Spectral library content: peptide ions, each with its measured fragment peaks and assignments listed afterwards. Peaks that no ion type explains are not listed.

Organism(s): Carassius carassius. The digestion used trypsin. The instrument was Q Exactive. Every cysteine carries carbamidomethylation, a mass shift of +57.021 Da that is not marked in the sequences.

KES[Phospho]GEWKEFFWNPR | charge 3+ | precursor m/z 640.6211
	866.431=1000 "y6"
	1919.844=991 "parent"
	995.474=940 "y7"
	719.362=760 "y5"
	572.293=659 "y4"
	699.309=259 "b6-H3PO4"
	159.092=172 "Imm-W"
	272.171=161 "y2"
	847.392=118 "y13-H3PO4++"
	386.214=89 "y3"
	797.282=89 "b6"
	527.716=71 "b8++"
	478.727=68 "b8-H3PO4++"
	258.142=61 "b2"
	369.187=59 "y3-NH3"
	513.232=53 "b5-H3PO4"
	240.135=47 "b2-H2O"
	175.119=44 "y1"
	255.142=40 "y2-NH3"
Reliability: very high, 99%

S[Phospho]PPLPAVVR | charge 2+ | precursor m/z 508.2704
	751.482=1000 "y7"
	654.430=659 "y6"
	541.344=577 "y5"
	264.133=542 "b3-H3PO4"
	167.081=116 "b2-H3PO4"
	424.772=70 "y8++"
	377.218=42 "b4-H3PO4"
	271.176=31 "y5++"
Reliability: very high, 99%